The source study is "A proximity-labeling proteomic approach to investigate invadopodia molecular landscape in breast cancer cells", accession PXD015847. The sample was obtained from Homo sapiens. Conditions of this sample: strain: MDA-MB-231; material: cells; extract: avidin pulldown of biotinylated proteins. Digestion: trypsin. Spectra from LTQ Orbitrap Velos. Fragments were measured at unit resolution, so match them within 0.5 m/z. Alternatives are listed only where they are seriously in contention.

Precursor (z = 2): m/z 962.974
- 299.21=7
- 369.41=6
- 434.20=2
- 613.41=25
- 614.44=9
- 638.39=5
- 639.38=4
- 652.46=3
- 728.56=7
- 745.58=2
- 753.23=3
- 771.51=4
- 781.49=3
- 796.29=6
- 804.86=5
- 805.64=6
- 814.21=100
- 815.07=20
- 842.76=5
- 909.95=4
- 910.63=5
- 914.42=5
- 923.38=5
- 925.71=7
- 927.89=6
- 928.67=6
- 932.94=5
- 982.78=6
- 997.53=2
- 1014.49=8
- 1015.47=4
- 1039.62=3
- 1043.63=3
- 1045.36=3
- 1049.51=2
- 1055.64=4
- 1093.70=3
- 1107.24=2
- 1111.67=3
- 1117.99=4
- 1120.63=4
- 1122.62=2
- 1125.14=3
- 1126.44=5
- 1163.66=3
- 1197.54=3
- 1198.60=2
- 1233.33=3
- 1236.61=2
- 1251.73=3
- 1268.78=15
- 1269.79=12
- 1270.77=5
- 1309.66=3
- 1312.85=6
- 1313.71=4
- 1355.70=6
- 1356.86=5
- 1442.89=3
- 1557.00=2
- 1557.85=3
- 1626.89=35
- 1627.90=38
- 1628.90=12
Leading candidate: [Carbamidomethyl]-LQPSSSPENSLDPFPPR
Conf.: more likely than not
Observed mass: 1923.933 Da
Annotated peaks: b2 299.21; y3 369.41; y5 613.41; y5 13C 614.44; y6 728.56; y15++ 814.21; y8-H2O 910.63; b9 997.53; y11-NH3 1251.73; y11 1268.78; y11 13C 1269.79; b12 1312.85; b12 13C 1313.71; y12 1355.70; y12 13C 1356.86; y13 1442.89; b14 1557.00; y15 1626.89; y15 13C 1627.90